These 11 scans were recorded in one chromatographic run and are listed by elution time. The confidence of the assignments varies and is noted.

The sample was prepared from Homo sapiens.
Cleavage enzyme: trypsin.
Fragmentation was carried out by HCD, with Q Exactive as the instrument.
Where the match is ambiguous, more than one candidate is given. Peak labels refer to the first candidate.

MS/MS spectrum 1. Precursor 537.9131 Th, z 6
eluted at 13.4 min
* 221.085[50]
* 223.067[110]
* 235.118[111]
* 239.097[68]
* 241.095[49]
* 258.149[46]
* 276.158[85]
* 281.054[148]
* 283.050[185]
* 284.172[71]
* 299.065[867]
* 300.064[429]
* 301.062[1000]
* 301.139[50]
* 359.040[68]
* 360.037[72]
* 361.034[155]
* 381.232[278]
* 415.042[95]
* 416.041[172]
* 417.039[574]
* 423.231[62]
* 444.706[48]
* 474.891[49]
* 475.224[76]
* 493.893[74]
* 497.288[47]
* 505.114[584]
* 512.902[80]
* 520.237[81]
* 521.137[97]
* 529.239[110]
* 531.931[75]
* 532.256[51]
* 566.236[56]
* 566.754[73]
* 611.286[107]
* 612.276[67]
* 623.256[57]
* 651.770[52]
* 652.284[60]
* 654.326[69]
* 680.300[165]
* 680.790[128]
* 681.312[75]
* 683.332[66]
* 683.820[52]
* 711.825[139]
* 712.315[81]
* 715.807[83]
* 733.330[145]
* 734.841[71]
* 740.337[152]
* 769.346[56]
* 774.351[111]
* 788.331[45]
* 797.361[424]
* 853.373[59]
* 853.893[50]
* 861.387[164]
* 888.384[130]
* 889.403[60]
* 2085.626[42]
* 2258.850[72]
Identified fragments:
b(19)++: 797.361
y(3): 381.232
b(21)++: 861.387
b(17)++: 740.337
b(16)++: 711.825
y(7): 888.384
y(6): 774.351
y(5): 611.286
y(15)++: 715.807
b(18)+++: 512.902
b(16)+++ M+1: 475.224
b(17)+++: 493.893
y(2): 284.172
b(7)-NH3: 683.332
y(12)++: 623.256
y(10)++: 566.236
y(13)++: 651.770
b(10)-NH3++: 532.256
b(16)+++: 474.891
y(7)++: 444.706
Top candidate: LKTDNAGDQHGGGGGGGGGAGAAGGGGGGENYDDPHK
How sure: 90%
Mods: none; Share of listed intensity explained: 25%; Protein match: Heterogeneous nuclear ribonucleoprotein L (HNRNPL, P14866); Precursor neutral mass: 3221.435 Da

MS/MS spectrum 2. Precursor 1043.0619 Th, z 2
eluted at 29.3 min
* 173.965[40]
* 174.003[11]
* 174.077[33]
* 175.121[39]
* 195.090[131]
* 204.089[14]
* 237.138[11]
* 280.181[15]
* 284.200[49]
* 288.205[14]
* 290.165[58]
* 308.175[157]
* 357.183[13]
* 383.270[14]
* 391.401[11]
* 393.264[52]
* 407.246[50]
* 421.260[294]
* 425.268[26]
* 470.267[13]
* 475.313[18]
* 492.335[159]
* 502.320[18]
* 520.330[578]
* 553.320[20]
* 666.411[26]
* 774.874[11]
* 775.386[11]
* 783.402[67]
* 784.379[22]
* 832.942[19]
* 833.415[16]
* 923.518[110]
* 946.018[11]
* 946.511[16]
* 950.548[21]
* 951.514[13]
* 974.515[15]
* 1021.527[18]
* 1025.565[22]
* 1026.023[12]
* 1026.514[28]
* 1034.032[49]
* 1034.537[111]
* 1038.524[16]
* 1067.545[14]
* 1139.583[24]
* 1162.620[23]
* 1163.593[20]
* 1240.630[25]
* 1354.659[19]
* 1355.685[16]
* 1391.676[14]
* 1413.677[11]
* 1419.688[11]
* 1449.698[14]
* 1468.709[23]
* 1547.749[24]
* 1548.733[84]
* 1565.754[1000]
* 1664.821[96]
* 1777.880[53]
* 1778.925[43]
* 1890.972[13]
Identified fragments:
y(13): 1565.754
b(5): 520.330
b(4): 421.260
b(3): 308.175
b(2): 195.090
precursor-NH3++: 1034.537
y(7): 923.518
y(14): 1664.821
y(13)-NH3: 1548.733
y(13)++: 783.402
b(3)-H2O: 290.165
a(4): 393.264
internal GLL: 284.200
precursor-H2O++: 1034.032
y(1): 175.121
y(5): 666.411
y(3): 425.268
y(10): 1240.630
y(13)-H2O: 1547.749
y(9): 1139.583
y(12): 1468.709
y(4): 553.320
y(11): 1354.659
b(5)-H2O: 502.320
b(9): 946.511
y(8): 1038.524
y(17)++: 974.515
a(3): 280.181
y(2): 288.205
y(16): 1890.972
b(13): 1419.688
y(13)-NH3++: 774.874
y(16)++: 946.018
Top candidate: HGLLVPNNTTDQELQHIR
How sure: 99%
Mods: none; Share of listed intensity explained: 81%; Protein match: Eukaryotic translation initiation factor 6 (EIF6, P56537); Precursor neutral mass: 2084.109 Da

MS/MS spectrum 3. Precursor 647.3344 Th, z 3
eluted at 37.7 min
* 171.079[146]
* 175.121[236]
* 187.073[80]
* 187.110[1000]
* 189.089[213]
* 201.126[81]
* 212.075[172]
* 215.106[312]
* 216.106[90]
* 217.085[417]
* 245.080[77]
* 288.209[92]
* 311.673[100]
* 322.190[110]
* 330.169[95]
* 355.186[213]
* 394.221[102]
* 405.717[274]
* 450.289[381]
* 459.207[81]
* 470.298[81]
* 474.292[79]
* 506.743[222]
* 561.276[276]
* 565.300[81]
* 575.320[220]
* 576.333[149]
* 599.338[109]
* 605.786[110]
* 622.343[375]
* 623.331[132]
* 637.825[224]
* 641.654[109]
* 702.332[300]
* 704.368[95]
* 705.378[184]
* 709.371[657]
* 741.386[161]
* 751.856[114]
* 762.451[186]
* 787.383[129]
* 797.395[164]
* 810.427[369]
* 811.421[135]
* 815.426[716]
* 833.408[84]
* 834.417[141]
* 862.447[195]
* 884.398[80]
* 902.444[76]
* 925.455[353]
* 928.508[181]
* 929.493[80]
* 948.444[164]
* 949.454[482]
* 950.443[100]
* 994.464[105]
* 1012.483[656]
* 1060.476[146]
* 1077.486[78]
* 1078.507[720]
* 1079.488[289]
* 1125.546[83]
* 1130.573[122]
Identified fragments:
b(7): 815.426
y(6): 709.371
y(9): 1012.483
b(2): 217.085
y(3): 450.289
y(5): 622.343
y(7): 810.427
y(8): 925.455
b(6): 702.332
y(7)++: 405.717
y(9)++: 506.743
y(6)++: 355.186
a(2): 189.089
y(15)++: 862.447
b(8): 928.508
b(7)-H2O: 797.395
y(13)++: 741.386
b(10): 1130.573
precursor-NH3+++: 641.654
y(9)-H2O: 994.464
y(5)++: 311.673
b(3): 330.169
y(10): 1125.546
internal IS: 201.126
y(4): 565.300
b(4): 459.207
Top candidate: TDLEKDIISDTSGDFRK
How sure: 99%
Mods: none; Share of listed intensity explained: 49%; Precursor neutral mass: 1938.981 Da

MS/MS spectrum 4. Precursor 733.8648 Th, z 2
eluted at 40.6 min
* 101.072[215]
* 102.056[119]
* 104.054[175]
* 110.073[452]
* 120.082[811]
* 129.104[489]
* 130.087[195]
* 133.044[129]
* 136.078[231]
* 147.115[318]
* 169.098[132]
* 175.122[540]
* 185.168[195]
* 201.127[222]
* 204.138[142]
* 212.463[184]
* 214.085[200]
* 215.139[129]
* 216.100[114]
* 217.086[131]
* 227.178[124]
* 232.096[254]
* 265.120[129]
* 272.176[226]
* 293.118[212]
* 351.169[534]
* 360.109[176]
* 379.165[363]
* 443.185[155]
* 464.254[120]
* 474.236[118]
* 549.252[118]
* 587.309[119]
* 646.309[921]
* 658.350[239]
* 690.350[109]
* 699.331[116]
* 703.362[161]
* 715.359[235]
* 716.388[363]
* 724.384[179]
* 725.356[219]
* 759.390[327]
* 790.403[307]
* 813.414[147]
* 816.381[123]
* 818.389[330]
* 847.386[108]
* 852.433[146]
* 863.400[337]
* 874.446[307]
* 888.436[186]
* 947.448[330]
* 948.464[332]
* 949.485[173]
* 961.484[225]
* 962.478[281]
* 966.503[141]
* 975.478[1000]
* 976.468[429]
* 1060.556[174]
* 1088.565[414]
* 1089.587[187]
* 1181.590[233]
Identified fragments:
y(9): 975.478
y(6): 646.309
Imm-F: 120.082
a(4): 351.169
y(1)-H2O: 129.104
y(10): 1088.565
b(4): 379.165
y(7): 759.390
y(1): 147.115
b(3): 232.096
precursor-NH3++: 725.356
b(3)-H2O: 214.085
y(1)-NH3: 130.087
y(8): 888.436
internal PSEE: 443.185
y(2): 204.138
Imm-E: 102.056
b(5)-H2O: 474.236
y(5): 549.252
y(13)++: 690.350
Top candidate: SSGFISELPSEEGK
How sure: 99%
Mods: none; Share of listed intensity explained: 42%; Protein match: F-actin-uncapping protein LRRC16A (CARMIL1, Q5VZK9); Precursor neutral mass: 1465.715 Da

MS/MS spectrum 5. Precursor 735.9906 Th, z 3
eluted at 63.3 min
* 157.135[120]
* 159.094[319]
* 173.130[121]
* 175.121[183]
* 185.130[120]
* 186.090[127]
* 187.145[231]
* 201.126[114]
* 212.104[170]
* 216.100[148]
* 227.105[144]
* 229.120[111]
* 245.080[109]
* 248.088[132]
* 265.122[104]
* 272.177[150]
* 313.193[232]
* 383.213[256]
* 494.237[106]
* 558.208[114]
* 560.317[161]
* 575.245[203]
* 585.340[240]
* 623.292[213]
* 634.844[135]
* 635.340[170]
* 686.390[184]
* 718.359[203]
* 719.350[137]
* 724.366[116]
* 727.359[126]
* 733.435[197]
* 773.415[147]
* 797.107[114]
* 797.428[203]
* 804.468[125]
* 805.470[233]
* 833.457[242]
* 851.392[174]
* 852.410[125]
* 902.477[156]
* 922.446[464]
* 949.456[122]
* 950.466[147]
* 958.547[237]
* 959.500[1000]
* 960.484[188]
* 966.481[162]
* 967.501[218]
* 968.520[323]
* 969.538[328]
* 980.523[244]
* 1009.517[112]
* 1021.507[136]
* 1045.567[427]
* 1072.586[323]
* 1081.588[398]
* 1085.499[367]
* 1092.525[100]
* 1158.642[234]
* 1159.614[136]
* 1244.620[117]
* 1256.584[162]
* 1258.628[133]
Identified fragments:
b(10): 1085.499
b(7)-H2O: 718.359
b(8): 851.392
b(4)++: 212.104
y(2): 248.088
y(5)-NH3: 558.208
b(5): 494.237
Top candidate: GHLDAELDAYMAQTDPETND
How sure: 90%
Mods: none; Share of listed intensity explained: 10%; Protein match: Chromatin target of PRMT1 protein (CHTOP, Q9Y3Y2); Precursor neutral mass: 2204.950 Da

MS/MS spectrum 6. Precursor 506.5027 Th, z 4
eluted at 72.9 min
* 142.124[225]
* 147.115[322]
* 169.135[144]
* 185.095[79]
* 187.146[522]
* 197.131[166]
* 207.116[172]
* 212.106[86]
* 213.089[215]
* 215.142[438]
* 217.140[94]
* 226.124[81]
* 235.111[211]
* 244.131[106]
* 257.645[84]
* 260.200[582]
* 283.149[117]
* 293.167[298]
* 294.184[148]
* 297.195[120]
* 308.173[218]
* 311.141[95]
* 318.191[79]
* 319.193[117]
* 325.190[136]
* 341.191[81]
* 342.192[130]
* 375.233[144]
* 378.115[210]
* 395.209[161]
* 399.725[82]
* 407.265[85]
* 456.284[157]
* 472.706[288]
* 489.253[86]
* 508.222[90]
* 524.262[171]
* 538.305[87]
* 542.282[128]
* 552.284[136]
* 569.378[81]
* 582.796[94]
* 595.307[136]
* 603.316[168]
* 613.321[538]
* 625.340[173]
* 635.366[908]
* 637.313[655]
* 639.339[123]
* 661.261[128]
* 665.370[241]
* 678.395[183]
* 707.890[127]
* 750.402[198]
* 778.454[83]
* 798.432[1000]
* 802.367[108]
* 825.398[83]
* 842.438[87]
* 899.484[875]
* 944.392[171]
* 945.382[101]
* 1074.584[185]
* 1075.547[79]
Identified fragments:
y(1): 147.115
y(7)++: 472.706
y(7): 944.392
b(4): 456.284
b(3)-H2O: 325.190
y(5): 661.261
b(2): 244.131
y(8)++: 508.222
b(5): 569.378
b(2)-H2O: 226.124
b(6)-NH3++: 341.191
Top candidate: KDVLIEFYAPWC[+57.0215]GHC[+57.0215]K
How sure: 90%
Mods: carbamidomethylation on C12 and carbamidomethylation on C15; Share of listed intensity explained: 12%; Precursor neutral mass: 2021.982 Da

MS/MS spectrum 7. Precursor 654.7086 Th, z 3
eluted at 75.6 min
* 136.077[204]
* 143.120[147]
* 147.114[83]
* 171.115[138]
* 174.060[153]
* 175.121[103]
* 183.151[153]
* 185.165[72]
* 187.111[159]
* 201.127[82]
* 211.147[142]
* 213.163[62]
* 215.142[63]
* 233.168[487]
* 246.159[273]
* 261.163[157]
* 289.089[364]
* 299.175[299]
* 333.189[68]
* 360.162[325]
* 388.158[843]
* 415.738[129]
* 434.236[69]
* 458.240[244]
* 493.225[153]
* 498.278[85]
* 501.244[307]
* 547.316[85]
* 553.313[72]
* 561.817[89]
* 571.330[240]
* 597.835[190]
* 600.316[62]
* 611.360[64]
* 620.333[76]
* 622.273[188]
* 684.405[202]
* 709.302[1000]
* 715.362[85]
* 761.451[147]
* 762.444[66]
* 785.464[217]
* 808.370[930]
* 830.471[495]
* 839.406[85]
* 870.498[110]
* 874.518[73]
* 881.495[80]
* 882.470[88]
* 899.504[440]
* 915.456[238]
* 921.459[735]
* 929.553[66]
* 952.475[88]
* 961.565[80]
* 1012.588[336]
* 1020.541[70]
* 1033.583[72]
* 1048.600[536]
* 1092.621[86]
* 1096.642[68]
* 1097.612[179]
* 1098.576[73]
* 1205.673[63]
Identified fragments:
y(7): 830.471
b(16)-H2O++: 899.504
Imm-Y: 136.077
y(7)++: 415.738
b(8): 870.498
y(1): 147.114
y(5): 620.333
b(9): 1033.583
y(8): 929.553
y(10): 1205.673
Top candidate: MKPLMGVIYVPLTDKEK
How sure: 90%
Mods: none; Share of listed intensity explained: 13%; Protein match: Protein-L-isoaspartate(D-aspartate) O-methyltransferase (PCMT1, P22061); Precursor neutral mass: 1961.104 Da

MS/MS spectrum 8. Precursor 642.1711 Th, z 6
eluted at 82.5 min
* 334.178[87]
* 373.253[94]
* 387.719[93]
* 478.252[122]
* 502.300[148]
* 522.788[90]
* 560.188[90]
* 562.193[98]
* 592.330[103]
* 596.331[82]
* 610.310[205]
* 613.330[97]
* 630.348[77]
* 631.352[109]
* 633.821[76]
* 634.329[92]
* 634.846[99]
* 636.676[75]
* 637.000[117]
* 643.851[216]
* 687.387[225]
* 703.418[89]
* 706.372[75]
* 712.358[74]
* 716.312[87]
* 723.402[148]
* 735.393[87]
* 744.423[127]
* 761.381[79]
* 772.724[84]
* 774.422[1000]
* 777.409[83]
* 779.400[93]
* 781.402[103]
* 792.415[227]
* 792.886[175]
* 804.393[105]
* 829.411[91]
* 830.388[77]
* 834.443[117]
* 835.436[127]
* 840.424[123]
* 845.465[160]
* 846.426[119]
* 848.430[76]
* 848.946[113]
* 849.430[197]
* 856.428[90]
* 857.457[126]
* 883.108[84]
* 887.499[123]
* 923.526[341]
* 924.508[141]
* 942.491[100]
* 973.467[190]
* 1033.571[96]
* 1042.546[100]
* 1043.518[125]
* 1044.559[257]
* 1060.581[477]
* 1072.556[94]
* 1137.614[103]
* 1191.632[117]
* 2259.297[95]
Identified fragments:
y(7): 774.422
y(6): 687.387
y(4): 502.300
y(17)++: 924.508
y(8): 887.499
y(5)-NH3: 613.330
y(28)+++: 1033.571
y(3): 373.253
y(7)++: 387.719
b(14)-NH3++: 761.381
y(5): 630.348
Top candidate: DTNGSQFFITTKPTPHLDGHHVVFGQVISGQEVVR
How sure: 60%
Precursor neutral mass: 3846.983 Da

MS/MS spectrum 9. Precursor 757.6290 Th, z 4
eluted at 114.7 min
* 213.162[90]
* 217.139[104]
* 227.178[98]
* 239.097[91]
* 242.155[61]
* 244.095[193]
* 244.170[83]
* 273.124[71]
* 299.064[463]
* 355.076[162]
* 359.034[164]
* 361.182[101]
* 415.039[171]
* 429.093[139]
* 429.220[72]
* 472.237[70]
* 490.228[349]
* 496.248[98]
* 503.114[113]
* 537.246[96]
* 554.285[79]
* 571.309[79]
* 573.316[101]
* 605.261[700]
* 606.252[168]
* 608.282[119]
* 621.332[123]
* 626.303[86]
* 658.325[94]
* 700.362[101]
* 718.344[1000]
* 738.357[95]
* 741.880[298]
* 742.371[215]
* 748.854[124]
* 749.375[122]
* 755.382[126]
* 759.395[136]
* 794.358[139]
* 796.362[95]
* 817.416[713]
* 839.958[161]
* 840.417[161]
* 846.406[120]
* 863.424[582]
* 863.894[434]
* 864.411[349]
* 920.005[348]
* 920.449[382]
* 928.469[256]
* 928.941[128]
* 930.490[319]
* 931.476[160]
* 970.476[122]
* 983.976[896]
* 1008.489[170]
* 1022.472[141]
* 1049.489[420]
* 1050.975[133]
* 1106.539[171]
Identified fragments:
y(6): 718.344
b(17)++: 983.976
y(7): 817.416
y(5): 605.261
b(18)++: 1049.489
y(4): 490.228
y(8): 930.490
y(16)-H2O++: 928.469
y(16)-NH3++: 928.941
y(3): 361.182
y(12)-H2O++: 700.362
b(2): 227.178
b(6): 738.357
internal LV: 213.162
y(2)-NH3: 273.124
Top candidate: LLQHMDETVSFHATDLQMLVLDEADR
How sure: 90%
Mods: none; Share of listed intensity explained: 41%; Protein match: Probable ATP-dependent RNA helicase DDX10 (DDX10, Q13206); Precursor neutral mass: 3026.487 Da

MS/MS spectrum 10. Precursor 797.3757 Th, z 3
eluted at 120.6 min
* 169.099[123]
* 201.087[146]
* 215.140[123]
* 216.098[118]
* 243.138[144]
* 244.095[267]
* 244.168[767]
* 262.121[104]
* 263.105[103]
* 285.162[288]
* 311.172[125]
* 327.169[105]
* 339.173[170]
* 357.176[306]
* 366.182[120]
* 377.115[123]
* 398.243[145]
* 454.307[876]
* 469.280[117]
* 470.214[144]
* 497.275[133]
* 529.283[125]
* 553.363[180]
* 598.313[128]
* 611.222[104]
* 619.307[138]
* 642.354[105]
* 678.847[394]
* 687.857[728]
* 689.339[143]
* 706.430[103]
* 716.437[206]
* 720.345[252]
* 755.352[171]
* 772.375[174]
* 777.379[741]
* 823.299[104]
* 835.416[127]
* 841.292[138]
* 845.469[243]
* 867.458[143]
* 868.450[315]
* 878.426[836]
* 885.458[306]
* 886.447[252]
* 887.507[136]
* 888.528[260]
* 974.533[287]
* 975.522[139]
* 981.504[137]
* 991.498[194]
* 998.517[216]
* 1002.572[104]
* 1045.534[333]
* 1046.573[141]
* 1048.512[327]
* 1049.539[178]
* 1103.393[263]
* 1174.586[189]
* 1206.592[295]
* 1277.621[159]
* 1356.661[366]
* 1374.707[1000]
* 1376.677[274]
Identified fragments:
y(4): 454.307
y(2): 244.168
y(8): 974.533
b(9): 1103.393
y(7): 845.469
y(6): 716.437
y(10): 1174.586
y(5): 553.363
b(7): 841.292
b(3): 377.115
b(5): 611.222
b(7)-H2O: 823.299
Top candidate: C[+57.0215]DTYATEFDLEAEEYVPLPK
How sure: 99%
Mods: carbamidomethylation on C1; Share of listed intensity explained: 22%; Protein match: RuvB-like 1 (RUVBL1, Q9Y265); Precursor neutral mass: 2389.105 Da

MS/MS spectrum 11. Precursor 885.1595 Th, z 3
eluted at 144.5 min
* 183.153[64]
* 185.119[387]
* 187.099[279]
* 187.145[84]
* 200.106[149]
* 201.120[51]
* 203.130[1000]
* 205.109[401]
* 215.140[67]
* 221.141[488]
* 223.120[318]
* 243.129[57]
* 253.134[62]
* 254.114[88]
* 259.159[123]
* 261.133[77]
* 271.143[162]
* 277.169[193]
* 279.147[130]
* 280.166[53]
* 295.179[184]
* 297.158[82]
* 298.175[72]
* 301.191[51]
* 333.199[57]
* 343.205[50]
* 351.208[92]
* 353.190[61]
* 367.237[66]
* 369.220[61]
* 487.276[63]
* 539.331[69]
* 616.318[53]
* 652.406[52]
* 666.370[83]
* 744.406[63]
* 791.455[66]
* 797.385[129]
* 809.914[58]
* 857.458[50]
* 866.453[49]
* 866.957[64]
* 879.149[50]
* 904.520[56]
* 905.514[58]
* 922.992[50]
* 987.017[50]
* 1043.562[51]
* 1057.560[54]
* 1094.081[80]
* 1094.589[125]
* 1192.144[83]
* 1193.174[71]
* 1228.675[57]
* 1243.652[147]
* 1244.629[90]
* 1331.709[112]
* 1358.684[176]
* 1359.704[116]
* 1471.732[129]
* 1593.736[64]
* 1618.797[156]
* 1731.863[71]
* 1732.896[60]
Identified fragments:
y(12): 1358.684
b(3): 271.143
y(14): 1618.797
b(2): 200.106
y(11): 1243.652
y(13): 1471.732
y(19)++ M+1: 1094.589
b(3)-NH3: 254.114
y(21)++: 1192.144
y(19)++: 1094.081
internal PVT: 298.175
y(15): 1731.863
b(8)-H2O: 791.455
y(15)++ M+1: 866.957
y(4): 487.276
y(6): 744.406
b(3)-H2O: 253.134
y(14)++: 809.914
b(9)-NH3: 905.514
b(9)-H2O: 904.520
y(9): 1057.560
internal PVT-H2O: 280.166
y(5): 616.318
internal PVTLQL: 652.406
y(18)++: 1043.562
y(3): 301.191
y(15)-H2O++: 857.458
y(16)++: 922.992
precursor-H2O+++: 879.149
y(17)++: 987.017
y(15)++: 866.453
Top candidate: QAAPVTLQLLFLDGEEALKEWGPK
How sure: 99%
Mods: none; Share of listed intensity explained: 32%; Protein match: Glutaminyl-peptide cyclotransferase-like protein (QPCTL, Q9NXS2); Precursor neutral mass: 2652.457 Da